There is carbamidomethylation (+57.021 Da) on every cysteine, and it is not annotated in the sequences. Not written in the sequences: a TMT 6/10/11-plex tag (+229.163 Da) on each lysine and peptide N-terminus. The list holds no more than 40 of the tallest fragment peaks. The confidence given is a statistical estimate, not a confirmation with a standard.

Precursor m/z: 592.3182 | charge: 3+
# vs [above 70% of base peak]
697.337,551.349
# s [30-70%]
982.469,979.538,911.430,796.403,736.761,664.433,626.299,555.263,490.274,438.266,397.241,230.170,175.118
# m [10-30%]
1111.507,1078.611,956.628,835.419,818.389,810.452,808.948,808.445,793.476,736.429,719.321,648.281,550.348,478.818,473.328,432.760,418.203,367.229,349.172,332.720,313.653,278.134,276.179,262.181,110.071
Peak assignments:
- 110.071: imm. H
- 175.118: y1
- 230.170: whole tag
- 276.179: b3^2
- 278.134: y4^2
- 313.653: y5^2
- 332.720: b4^2
- 349.172: y6^2
- 367.229: b1
- 397.241: b5^2
- 418.203: y3
- 432.760: b6^2
- 438.266: b2
- 490.274: b7^2
- 551.349: b3
- 555.263: y4
- 626.299: y5
- 664.433: b4
- 697.337: y6
- 793.476: b5
- 796.403: y7
- 911.430: y8
- 979.538: b7
- 982.469: y9
- 1078.611: b8
- 1111.507: y10
Peptide candidates:
- HALLEADVAAHQDR: firm, 99%
Mods: only the fixed ones | Elemental formula: C73[13C]4H124N23[15N]O24 | Mass error: +0.2 ppm | Explained intensity: 77% | Cleavages seen: 12 of 13 | Source protein: Spectrin alpha, non-erythrocytic 1 (SPTAN1, A0ABI8AFI9) | Residues: 720-733

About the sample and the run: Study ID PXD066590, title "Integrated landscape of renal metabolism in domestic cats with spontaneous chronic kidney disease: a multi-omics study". This sample is of Felis catus origin. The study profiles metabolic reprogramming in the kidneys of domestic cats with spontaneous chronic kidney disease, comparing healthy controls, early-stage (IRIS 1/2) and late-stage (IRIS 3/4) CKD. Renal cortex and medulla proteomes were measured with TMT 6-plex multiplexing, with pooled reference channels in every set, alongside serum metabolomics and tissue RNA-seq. The proteins were cleaved with trypsin. Measured on Orbitrap Fusion Lumos.